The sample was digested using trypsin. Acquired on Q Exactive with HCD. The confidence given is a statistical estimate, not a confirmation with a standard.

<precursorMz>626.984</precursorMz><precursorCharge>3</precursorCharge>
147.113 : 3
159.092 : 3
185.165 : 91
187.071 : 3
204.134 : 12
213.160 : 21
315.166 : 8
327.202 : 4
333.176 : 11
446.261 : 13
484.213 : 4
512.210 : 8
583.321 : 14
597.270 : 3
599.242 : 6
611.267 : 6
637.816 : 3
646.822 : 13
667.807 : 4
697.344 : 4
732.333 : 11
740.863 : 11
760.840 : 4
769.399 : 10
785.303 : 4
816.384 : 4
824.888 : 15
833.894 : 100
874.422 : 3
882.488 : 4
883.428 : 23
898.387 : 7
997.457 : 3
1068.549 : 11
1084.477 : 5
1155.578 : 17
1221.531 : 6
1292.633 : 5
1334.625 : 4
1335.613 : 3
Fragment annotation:
- y15^2, 833.894
- a2, 185.165
- y16^2, 883.428
- b2, 213.160
- y10, 1155.578
- y15-H2O^2, 824.888
- y5, 583.321
- y4, 446.261
- y11^2, 646.822
- y2, 204.134
- y9, 1068.549
- y13^2, 740.863
- y3, 333.176
- y6, 769.399
- y3-H2O, 315.166
- y11, 1292.633
- y7, 882.488
- y12^2, 697.344
- int. GE, 187.071
- y11-H2O^2, 637.816
- y16-H2O^2, 874.422
- b10, 997.457
- y1, 147.113
- imm(W), 159.092
Putative peptide: LVGESTHSGEIWHLEGK (prob. 0.99)
Matched intensity: 83% | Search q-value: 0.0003 | Observed mass: 1877.930 Da | Order not fixed by the main ion series: G3-E4, G9-E10